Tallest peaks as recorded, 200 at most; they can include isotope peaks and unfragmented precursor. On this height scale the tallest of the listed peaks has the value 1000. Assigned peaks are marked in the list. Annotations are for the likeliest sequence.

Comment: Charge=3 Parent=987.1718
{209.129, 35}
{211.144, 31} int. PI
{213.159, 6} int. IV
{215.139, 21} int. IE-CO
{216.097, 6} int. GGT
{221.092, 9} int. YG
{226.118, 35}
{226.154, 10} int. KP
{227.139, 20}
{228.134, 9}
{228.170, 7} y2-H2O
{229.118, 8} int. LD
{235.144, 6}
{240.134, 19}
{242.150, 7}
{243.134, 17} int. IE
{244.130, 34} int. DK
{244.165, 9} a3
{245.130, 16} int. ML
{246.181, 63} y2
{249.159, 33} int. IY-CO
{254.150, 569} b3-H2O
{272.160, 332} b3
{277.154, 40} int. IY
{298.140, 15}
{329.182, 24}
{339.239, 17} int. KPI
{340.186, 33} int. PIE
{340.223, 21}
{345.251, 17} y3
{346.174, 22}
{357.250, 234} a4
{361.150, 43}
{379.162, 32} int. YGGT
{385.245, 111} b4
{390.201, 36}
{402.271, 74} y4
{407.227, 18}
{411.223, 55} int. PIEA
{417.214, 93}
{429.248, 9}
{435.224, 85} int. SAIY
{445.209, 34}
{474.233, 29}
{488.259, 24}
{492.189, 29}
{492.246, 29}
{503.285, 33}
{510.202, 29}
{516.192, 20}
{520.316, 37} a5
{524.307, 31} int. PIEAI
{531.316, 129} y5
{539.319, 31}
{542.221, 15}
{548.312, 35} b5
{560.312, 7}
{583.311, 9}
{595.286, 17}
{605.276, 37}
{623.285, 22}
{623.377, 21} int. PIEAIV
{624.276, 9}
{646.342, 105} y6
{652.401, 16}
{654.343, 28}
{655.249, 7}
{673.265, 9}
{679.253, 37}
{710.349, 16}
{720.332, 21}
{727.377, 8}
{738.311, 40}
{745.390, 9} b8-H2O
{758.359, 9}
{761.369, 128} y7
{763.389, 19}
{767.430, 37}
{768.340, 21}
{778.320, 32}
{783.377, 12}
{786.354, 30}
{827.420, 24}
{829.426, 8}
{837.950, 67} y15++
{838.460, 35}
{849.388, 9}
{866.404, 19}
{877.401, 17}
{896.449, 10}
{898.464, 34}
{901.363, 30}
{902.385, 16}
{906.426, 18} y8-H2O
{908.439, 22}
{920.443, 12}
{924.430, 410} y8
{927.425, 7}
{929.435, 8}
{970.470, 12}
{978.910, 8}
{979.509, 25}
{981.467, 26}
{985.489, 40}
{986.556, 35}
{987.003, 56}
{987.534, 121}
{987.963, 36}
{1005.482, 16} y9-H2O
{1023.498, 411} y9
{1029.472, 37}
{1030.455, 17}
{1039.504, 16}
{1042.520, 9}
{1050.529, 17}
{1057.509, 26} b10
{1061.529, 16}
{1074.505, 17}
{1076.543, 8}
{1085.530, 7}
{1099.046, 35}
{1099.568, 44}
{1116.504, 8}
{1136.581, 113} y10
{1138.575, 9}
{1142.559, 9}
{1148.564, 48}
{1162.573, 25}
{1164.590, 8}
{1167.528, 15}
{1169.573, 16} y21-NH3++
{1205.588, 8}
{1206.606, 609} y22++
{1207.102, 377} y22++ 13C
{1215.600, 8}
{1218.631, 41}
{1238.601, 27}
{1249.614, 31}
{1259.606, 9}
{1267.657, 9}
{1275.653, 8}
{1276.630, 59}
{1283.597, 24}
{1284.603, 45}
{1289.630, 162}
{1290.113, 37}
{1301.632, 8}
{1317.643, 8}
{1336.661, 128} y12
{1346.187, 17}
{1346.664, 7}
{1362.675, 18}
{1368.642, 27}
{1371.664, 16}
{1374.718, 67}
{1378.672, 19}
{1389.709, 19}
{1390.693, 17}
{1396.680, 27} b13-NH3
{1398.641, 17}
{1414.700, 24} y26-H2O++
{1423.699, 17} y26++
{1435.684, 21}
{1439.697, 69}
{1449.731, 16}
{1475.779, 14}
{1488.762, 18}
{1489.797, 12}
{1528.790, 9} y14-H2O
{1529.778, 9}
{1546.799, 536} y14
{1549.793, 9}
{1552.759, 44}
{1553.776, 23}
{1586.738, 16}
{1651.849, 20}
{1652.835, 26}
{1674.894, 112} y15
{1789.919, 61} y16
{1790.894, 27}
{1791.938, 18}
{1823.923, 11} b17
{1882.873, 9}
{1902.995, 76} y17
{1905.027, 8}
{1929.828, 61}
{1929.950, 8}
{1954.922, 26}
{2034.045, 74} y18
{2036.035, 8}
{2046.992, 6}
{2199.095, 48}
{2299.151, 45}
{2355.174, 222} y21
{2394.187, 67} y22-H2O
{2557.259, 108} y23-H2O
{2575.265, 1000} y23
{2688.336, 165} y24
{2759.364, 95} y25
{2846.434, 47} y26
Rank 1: LSAIYGGTYMLDKPIEAIVYDDEGVVK
Probability correct: 99%
Mods: none | Molecular formula: C135H211N29O43S | Mass error: -0.0 ppm | Backbone bonds with an ion: 21 of 26 | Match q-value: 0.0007 | Neutral mass: 2958.494 Da | Order not shown by the fragments: G7-Y9, P14-I15, E16-A17, V26-K27

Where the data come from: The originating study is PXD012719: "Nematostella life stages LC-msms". Material from Nematostella vectensis was analysed. The study compares proteomes, especially toxin abundances, across life stages of the sea anemone Nematostella vectensis. Unfertilized eggs (4 replicates) were re-run separately from other stages to avoid carry-over of abundant adult toxins, and one adult female sample was re-run for comparability with the earlier dataset. enzyme=trypsin. Acquisition instrument: Q Exactive. Fragment m/z values are singly charged equivalents where a charge could be assigned, and as recorded otherwise.